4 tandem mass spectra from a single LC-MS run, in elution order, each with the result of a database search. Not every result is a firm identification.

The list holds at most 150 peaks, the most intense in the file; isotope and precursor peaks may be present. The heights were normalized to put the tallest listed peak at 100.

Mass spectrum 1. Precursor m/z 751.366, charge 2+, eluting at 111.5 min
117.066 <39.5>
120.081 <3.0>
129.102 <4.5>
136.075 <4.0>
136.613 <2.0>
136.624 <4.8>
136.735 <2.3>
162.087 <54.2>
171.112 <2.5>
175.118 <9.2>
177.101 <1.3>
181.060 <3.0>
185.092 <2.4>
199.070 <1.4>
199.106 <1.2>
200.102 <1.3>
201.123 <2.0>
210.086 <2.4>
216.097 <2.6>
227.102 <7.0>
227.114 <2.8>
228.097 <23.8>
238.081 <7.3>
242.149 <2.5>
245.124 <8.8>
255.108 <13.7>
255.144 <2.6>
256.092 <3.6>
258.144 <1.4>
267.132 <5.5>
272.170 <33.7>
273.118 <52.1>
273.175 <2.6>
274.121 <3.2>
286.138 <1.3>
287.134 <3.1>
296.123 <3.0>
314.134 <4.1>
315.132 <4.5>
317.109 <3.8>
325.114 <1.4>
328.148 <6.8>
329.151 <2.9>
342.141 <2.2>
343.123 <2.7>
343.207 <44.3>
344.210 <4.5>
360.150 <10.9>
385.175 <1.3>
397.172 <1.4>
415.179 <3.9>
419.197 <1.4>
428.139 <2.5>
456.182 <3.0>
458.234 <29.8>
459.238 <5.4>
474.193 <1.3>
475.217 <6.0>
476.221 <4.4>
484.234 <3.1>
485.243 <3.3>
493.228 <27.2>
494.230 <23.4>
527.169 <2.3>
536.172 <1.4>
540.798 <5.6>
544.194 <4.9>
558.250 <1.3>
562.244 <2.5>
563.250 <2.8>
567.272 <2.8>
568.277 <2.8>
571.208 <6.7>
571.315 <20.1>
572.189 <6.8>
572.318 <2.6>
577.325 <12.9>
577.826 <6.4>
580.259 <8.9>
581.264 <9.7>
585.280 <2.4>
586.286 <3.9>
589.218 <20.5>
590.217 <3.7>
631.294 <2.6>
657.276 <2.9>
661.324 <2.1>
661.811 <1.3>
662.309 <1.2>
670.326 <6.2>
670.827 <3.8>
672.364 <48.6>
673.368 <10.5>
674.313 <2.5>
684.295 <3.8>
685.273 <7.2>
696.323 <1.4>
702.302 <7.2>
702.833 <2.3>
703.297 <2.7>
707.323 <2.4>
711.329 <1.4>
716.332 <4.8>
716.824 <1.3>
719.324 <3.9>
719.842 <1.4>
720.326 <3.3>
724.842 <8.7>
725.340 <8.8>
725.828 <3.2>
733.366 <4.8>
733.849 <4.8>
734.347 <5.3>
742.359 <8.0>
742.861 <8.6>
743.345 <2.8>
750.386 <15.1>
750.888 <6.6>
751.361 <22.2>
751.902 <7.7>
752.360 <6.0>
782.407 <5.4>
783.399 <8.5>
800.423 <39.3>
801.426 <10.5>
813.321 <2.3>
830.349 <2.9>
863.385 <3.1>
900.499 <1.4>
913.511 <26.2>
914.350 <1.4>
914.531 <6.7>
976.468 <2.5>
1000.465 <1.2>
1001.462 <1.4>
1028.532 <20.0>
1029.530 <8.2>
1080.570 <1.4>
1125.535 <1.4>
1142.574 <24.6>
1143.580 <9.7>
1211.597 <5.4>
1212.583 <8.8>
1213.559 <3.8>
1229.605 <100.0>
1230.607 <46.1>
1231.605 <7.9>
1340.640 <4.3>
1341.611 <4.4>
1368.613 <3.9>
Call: [+57.0215]-SQSNDLQTLDAPR (weak, 55%)
Marked peaks: a_1 (117.066), y_1 (175.118), int. QS (216.097), int. LQ (242.149), a_2 (245.124), b_2-H2O (255.108), y_2-NH3 (255.144), b_2-NH3 (256.092), y_2 (272.170), b_2 (273.118), y_2 isotope (273.175), b_2 isotope (274.121), int. SND (317.109), b_3-H2O (342.141), b_3-NH3 (343.123), y_3 (343.207), y_3 isotope (344.210), b_3 (360.150), b_4-H2O (456.182), y_4 (458.234), y_4 isotope (459.238), b_4 (474.193), b_5-H2O (571.208), y_5 (571.315), b_5-NH3 (572.189), y_5 isotope (572.318), b_5 (589.218), b_5 isotope (590.217), y_12-H2O 2+ (670.326), y_12-H2O 2+ isotope (670.827), y_6 (672.364), y_6 isotope (673.368), b_6-H2O (684.295), b_6-NH3 (685.273), b_6 (702.302), p-H2O 2+ (742.359), p-H2O 2+ isotope (742.861), p 2+ (751.361), y_7-H2O (782.407), y_7-NH3 (783.399), y_7 (800.423), y_7 isotope (801.426), y_8 (913.511), y_9 (1028.532), y_9 isotope (1029.530), y_10 (1142.574), y_10 isotope (1143.580), y_11-H2O (1211.597), y_11-NH3 (1212.583), y_11 (1229.605), y_11 isotope (1230.607), y_11 2nd isotope (1231.605), y_12-NH3 (1340.640)

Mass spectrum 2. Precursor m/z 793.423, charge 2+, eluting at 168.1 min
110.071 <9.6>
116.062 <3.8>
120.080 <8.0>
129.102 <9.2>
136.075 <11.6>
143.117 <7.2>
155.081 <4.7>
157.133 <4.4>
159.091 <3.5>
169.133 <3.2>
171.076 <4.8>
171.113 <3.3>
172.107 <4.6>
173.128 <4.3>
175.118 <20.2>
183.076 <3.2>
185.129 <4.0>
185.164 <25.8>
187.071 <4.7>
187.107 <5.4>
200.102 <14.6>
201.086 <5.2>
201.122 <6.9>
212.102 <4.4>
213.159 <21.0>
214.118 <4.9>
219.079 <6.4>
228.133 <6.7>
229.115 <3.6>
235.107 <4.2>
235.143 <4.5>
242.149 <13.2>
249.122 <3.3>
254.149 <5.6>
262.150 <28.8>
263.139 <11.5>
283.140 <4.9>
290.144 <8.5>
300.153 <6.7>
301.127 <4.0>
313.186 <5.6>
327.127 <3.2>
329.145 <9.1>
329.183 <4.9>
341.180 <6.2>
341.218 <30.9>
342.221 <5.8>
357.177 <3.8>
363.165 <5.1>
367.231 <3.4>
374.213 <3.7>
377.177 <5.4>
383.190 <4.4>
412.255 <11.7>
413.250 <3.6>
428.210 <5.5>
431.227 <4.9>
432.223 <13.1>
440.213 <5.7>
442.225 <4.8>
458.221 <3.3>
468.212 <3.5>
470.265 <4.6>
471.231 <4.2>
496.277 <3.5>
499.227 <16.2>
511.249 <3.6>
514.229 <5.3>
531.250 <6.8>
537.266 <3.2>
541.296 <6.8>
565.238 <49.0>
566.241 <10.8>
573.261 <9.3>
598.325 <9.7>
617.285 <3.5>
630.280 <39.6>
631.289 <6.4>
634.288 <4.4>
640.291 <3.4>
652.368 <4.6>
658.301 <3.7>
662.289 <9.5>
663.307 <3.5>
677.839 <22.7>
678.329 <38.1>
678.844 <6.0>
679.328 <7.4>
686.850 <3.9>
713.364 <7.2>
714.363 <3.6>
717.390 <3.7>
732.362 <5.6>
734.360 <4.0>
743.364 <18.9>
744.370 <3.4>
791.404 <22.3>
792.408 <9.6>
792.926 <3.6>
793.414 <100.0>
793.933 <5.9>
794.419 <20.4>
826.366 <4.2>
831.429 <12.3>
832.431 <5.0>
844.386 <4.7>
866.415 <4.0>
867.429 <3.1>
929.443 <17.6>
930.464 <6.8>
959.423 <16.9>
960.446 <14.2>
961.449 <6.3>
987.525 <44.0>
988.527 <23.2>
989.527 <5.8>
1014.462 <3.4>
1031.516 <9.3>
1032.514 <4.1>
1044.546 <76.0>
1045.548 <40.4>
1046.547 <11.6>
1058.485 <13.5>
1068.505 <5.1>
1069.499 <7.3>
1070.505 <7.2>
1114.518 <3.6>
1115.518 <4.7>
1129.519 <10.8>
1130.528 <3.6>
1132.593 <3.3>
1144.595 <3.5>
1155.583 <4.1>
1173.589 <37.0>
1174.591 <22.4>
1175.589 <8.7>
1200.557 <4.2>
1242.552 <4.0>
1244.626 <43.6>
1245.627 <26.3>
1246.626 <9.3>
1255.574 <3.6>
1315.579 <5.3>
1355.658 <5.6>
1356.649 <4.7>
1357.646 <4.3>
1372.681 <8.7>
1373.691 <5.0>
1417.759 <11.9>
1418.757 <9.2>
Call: VLQAEGPVLIGMDSR with an M+1 precursor (very strong, 99%)
Marked peaks: int. IG-CO (143.117), int. GP (155.081), int. IG (171.113), int. QA-CO (172.107), y_1 (175.118), int. AE-H2O (183.076), a_2 (185.164), int. EG (187.071), int. QA (200.102), int. AE (201.086), b_2 (213.159), int. LQ (242.149), int. GPV (254.149), y_2 (262.150), int. LQA (313.186), int. QAE (329.145), b_3 (341.218), b_3 isotope (342.221), int. GPVL (367.231), y_3 (377.177), int. EGPV (383.190), b_4 (412.255), int. LQAE (442.225), b_5 (541.296), y_5 (565.238), y_5 isotope (566.241), y_13-H2O 2+ (677.839), y_13 2+ (686.850), y_7 (791.404), y_7 isotope (792.408), p 2+ (792.926), y_9 (987.525), y_9 isotope (988.527), y_9 2nd isotope (989.527), y_10 (1044.546), y_10 isotope (1045.548), y_10 2nd isotope (1046.547), y_11-H2O (1155.583), y_11 (1173.589), y_11 isotope (1174.591), y_11 2nd isotope (1175.589), y_12 (1244.626), y_12 isotope (1245.627), y_12 2nd isotope (1246.626), y_13-NH3 (1355.658), y_13 (1372.681), y_13 isotope (1373.691)

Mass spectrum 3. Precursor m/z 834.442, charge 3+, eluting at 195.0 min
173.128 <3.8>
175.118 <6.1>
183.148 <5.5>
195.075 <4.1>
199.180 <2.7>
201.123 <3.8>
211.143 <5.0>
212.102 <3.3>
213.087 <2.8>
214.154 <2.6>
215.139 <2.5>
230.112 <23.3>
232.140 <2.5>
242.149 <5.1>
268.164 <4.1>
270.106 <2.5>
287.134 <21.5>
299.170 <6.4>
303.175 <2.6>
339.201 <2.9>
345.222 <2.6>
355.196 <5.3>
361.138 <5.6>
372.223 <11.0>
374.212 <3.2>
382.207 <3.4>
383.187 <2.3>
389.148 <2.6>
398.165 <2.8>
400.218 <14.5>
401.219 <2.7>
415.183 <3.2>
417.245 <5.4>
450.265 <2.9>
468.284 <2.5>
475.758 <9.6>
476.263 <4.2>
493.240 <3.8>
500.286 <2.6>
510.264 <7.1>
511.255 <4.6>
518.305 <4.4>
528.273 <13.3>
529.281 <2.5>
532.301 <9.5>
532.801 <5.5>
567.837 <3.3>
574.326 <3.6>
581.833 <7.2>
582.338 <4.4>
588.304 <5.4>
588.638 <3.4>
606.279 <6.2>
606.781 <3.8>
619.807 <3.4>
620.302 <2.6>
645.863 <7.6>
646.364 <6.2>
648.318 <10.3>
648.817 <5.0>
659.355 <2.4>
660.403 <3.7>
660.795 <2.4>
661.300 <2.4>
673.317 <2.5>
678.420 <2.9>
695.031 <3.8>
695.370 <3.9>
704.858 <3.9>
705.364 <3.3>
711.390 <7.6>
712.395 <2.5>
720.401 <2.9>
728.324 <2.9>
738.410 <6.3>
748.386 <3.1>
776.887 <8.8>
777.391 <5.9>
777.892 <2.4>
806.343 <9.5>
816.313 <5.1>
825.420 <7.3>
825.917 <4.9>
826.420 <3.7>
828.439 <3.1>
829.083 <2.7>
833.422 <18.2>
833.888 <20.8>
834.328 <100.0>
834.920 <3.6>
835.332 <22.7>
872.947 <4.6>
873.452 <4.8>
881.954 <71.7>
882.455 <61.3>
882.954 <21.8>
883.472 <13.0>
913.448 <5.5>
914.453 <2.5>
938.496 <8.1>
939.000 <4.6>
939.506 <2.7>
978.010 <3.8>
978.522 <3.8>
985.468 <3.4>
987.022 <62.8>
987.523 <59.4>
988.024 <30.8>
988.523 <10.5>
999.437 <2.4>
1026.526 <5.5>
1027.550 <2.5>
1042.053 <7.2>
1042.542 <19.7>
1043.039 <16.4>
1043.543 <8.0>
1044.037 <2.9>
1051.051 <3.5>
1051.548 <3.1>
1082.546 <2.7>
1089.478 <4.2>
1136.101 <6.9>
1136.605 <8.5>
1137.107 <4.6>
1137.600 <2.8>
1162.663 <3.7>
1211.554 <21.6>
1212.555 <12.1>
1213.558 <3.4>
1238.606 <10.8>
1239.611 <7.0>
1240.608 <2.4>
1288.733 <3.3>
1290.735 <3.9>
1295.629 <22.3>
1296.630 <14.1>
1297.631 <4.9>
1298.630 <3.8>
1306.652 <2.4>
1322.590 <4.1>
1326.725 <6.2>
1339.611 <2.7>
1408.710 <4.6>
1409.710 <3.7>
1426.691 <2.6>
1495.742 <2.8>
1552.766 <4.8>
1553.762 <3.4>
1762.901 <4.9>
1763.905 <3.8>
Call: TQGLQPLPLGSIGPDLSDHSLAGAR with an M+1 precursor (very strong, 99%)
Marked peaks: int. SI-CO (173.128), y_1 (175.118), int. PL-CO (183.148), int. SI (201.123), int. PL (211.143), b_2-H2O (212.102), b_2-NH3 (213.087), int. LQ-CO (214.154), b_2 (230.112), int. LQ (242.149), int. PLG (268.164), b_3-NH3 (270.106), b_3 (287.134), int. QGL (299.170), y_3 (303.175), int. LQP (339.201), int. PLGS (355.196), a_4 (372.223), y_4 (374.212), b_4-H2O (382.207), b_4-NH3 (383.187), b_4 (400.218), b_4 isotope (401.219), b_5-H2O (510.264), b_5 (528.273), b_5 isotope (529.281), y_6 (574.326), y_12 2+ (619.807), y_13 2+ (648.318), y_13 2+ isotope (648.817), y_14 2+ (704.858), y_14 2+ isotope (705.364), y_7 (711.390), y_7 isotope (712.395), b_7-H2O (720.401), b_7 (738.410), y_16 2+ (776.887), y_16 2+ isotope (777.391), y_16 2+ 2nd isotope (777.892), y_18-H2O 2+ (872.947), y_18-H2O 2+ isotope (873.452), y_18 2+ (881.954), y_18 2+ isotope (882.455), y_18 2+ 2nd isotope (882.954), y_9 (913.448), y_9 isotope (914.453), y_19 2+ (938.496), y_19 2+ isotope (939.000), y_19 2+ 2nd isotope (939.506), y_20-H2O 2+ (978.010), y_20 2+ (987.022), y_20 2+ isotope (987.523), y_20 2+ 2nd isotope (988.024), y_20 2+ 3rd isotope (988.523), y_10 (1026.526), y_21-H2O 2+ (1042.053), y_21-NH3 2+ (1042.542), y_21-NH3 2+ isotope (1043.039), y_21-NH3 2+ 2nd isotope (1043.543), y_21-NH3 2+ 3rd isotope (1044.037), y_21 2+ (1051.051), y_21 2+ isotope (1051.548), y_23 2+ (1136.101), y_23 2+ isotope (1136.605), y_23 2+ 2nd isotope (1137.107), y_23 2+ 3rd isotope (1137.600), y_12 (1238.606), y_12 isotope (1239.611), y_12 2nd isotope (1240.608), y_13 (1295.629), y_13 isotope (1296.630), y_13 2nd isotope (1297.631), y_13 3rd isotope (1298.630), y_14 (1408.710), y_14 isotope (1409.710), y_15 (1495.742), y_16 (1552.766), y_16 isotope (1553.762), y_18 (1762.901), y_18 isotope (1763.905)

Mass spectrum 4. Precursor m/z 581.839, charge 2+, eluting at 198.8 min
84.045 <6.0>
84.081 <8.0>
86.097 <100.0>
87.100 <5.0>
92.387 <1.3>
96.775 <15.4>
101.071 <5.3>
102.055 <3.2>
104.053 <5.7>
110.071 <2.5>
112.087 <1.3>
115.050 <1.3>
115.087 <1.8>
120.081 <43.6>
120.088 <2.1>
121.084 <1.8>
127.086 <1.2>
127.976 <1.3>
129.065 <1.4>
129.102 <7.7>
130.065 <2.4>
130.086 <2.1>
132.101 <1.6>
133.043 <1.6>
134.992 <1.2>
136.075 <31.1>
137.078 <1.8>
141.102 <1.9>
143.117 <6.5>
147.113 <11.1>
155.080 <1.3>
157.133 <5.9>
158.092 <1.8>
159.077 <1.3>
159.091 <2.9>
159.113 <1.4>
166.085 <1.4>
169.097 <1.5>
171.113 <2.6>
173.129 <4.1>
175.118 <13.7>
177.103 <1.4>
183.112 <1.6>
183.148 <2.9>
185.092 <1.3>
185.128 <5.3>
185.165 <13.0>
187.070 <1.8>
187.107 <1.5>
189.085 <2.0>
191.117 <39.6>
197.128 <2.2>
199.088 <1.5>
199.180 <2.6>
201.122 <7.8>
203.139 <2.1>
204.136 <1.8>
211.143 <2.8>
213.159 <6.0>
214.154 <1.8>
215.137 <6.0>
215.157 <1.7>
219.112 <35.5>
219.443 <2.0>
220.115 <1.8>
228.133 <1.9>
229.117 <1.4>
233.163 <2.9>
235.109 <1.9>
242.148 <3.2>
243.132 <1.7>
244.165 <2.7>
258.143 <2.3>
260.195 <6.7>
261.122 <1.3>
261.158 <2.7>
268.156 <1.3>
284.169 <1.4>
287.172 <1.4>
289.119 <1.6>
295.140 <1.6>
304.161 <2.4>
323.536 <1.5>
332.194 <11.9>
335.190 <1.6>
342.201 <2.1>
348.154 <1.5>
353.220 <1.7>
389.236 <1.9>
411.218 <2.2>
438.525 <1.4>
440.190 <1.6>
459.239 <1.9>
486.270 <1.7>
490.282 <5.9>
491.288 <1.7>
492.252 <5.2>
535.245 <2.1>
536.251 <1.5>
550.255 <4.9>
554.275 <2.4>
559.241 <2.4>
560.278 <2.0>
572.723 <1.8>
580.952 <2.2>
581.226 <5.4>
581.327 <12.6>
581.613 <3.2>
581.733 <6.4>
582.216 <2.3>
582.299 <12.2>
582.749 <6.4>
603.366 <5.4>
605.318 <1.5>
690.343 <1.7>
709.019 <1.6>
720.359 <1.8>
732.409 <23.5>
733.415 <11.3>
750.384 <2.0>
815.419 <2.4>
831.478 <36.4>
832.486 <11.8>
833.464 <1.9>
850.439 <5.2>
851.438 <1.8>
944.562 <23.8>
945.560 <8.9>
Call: AFIVELTELK (very strong, 99%)
Marked peaks: immonium E-H2O (84.045), immonium K-NH3 (84.081), immonium L/I (86.097), immonium L/I isotope (87.100), immonium E (102.055), immonium F (120.081), immonium F isotope (121.084), y_1-H2O (129.102), y_1-NH3 (130.086), y_1 (147.113), int. IV-CO (185.165), a_2 (191.117), int. LT-H2O (197.128), int. VE-CO (201.122), int. IV (213.159), int. LT (215.137), b_2 (219.112), b_2 isotope (220.115), int. VE (229.117), int. FI-CO (233.163), int. EL (243.132), y_2 (260.195), int. FI (261.158), b_3 (332.194), int. IVE (342.201), y_3 (389.236), y_4 (490.282), y_4 isotope (491.288), y_5 (603.366), y_6 (732.409), y_6 isotope (733.415), y_7 (831.478), y_7 isotope (832.486), y_8 (944.562), y_8 isotope (945.560)

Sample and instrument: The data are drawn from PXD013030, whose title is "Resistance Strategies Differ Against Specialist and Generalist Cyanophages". Recorded for this sample: organism: Synechococcus; treatment: cyanophage infection. Protease for the digest: trypsin. The instrument in this experiment was Q Exactive; ions were fragmented by HCD.